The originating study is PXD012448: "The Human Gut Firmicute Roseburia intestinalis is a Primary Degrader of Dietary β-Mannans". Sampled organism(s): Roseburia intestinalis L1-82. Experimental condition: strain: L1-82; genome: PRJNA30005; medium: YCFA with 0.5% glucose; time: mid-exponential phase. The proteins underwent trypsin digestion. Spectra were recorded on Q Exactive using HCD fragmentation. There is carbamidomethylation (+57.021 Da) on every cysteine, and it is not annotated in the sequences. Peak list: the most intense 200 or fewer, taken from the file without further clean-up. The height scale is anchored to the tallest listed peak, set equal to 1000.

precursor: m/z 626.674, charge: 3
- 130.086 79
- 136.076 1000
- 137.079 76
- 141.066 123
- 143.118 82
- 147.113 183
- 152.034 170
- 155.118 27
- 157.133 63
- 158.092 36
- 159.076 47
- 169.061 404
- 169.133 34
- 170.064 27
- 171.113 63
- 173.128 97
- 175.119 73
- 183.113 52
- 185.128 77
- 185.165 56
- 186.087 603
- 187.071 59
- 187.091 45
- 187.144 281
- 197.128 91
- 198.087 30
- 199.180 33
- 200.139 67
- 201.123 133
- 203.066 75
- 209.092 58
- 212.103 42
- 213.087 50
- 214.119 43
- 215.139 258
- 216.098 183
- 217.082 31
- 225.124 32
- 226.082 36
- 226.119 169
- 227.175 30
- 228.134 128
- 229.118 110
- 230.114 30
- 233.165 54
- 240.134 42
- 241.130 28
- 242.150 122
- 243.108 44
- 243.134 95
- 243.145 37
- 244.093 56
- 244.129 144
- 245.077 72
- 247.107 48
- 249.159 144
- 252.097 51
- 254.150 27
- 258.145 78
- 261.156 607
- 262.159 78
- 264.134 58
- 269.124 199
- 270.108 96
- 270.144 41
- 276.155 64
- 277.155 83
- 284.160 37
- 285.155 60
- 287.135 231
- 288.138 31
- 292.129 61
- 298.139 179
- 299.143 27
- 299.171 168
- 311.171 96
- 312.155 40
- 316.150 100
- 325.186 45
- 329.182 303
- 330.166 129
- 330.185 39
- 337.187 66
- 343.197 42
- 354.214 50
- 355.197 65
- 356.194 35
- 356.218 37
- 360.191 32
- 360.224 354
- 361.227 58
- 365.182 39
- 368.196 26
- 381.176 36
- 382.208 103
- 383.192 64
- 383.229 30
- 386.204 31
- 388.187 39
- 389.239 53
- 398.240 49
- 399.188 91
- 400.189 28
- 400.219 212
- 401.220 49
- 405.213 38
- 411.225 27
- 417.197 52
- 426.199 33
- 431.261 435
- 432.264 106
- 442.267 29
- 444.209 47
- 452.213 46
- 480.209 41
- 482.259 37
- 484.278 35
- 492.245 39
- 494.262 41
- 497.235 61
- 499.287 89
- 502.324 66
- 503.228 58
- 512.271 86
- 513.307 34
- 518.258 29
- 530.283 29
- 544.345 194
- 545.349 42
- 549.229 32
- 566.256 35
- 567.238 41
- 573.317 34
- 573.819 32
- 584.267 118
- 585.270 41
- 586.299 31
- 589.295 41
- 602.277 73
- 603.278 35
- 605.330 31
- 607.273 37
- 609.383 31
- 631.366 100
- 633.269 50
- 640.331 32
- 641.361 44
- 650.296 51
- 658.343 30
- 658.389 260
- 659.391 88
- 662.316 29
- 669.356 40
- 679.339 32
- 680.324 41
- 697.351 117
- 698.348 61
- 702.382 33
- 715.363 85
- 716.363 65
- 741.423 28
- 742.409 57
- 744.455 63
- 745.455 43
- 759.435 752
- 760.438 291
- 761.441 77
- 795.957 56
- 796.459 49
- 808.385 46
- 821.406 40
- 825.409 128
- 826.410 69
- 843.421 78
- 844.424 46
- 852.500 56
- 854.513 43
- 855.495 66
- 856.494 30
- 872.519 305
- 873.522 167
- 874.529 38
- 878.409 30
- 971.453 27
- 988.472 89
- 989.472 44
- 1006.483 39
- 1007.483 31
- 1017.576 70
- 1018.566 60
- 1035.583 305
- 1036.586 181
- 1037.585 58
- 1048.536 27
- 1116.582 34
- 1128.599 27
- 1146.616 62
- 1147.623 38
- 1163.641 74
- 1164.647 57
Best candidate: GQTLDSLQYLTNLAVNK
Certainty: secure
PTMs: none | Matched intensity: 76% | Bonds covered: 14 of 16 | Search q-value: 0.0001 | Protein match: RNA-binding protein KhpB (khpB, C7GCL1) | Position in protein: 108-124 | Order taken from the database: G1-Q2, D5-S6
Ions assigned: 130.086 is y(1)-NH3; 136.076 is imm(Y); 137.079 is imm(Y) M+1; 143.118 is int(AV-CO); 147.113 is y(1); 157.133 is int(LA-CO); 158.092 is a(2); 169.061 is b(2)-NH3; 170.064 is b(2)-NH3 M+1; 171.113 is int(AV); 173.128 is int(SL-CO); 183.113 is int(SL-H2O); 185.128 is int(LA); 186.087 is b(2); 187.091 is b(2) M+1; 187.144 is int(TL-CO); 197.128 is int(TL-H2O); 198.087 is int(TN-H2O); 200.139 is int(NL-CO); 201.123 is int(SL); 203.066 is int(DS); 212.103 is int(QT-H2O); 214.119 is int(VN); 215.139 is int(TL); 216.098 is int(TN); 228.134 is int(NL); 229.118 is int(LD); 230.114 is int(QT); 242.150 is int(LQ); 243.145 is y(2)-H2O; 244.129 is y(2)-NH3; 249.159 is int(YL-CO); 261.156 is y(2); 262.159 is y(2) M+1; 264.134 is int(QY-CO); 269.124 is b(3)-H2O; 270.108 is b(3)-NH3; 277.155 is int(YL); 285.155 is int(AVN); 287.135 is b(3); 288.138 is b(3) M+1; 292.129 is int(QY); 298.139 is int(LDS-H2O); 299.143 is int(LDS-H2O) M+1; 299.171 is int(NLA); 311.171 is int(SLQ-H2O); 312.155 is int(TLD-H2O); 316.150 is int(LDS); 329.182 is int(SLQ); 330.166 is int(TLD); 330.185 is int(SLQ) M+1; 343.197 is y(3)-NH3; 360.224 is y(3); 361.227 is y(3) M+1; 382.208 is b(4)-H2O; 383.192 is b(4)-NH3; 398.240 is int(NLAV); 400.219 is b(4); 401.220 is b(4) M+1; 405.213 is int(LQY); 417.197 is int(TLDS); 431.261 is y(4); 432.264 is y(4) M+1; 442.267 is int(LTNL); 444.209 is int(DSLQ); 492.245 is int(SLQY); 497.235 is b(5)-H2O; 544.345 is y(5); 545.349 is y(5) M+1; 573.317 is y(10)-H2O²⁺; 573.819 is y(10)-H2O²⁺ M+1; 584.267 is b(6)-H2O; 585.270 is b(6)-H2O M+1; 602.277 is b(6); 603.278 is b(6) M+1; 641.361 is y(6)-NH3; 658.389 is y(6); 659.391 is y(6) M+1; 697.351 is b(7)-H2O; 698.348 is b(7)-H2O M+1; 715.363 is b(7); 716.363 is b(7) M+1; 741.423 is y(7)-H2O; 742.409 is y(7)-NH3; 759.435 is y(7); 760.438 is y(7) M+1; 761.441 is y(7) M+2; 825.409 is b(8)-H2O; 826.410 is b(8)-H2O M+1; 843.421 is b(8); 844.424 is b(8) M+1; 854.513 is y(8)-H2O; 855.495 is y(8)-NH3; 856.494 is y(8)-NH3 M+1; 872.519 is y(8); 873.522 is y(8) M+1; 874.529 is y(8) M+2; 988.472 is b(9)-H2O; 989.472 is b(9)-H2O M+1; 1006.483 is b(9); 1007.483 is b(9) M+1; 1017.576 is y(9)-H2O; 1018.566 is y(9)-NH3; 1035.583 is y(9); 1036.586 is y(9) M+1; 1037.585 is y(9) M+2; 1146.616 is y(10)-NH3; 1147.623 is y(10)-NH3 M+1; 1163.641 is y(10); 1164.647 is y(10) M+1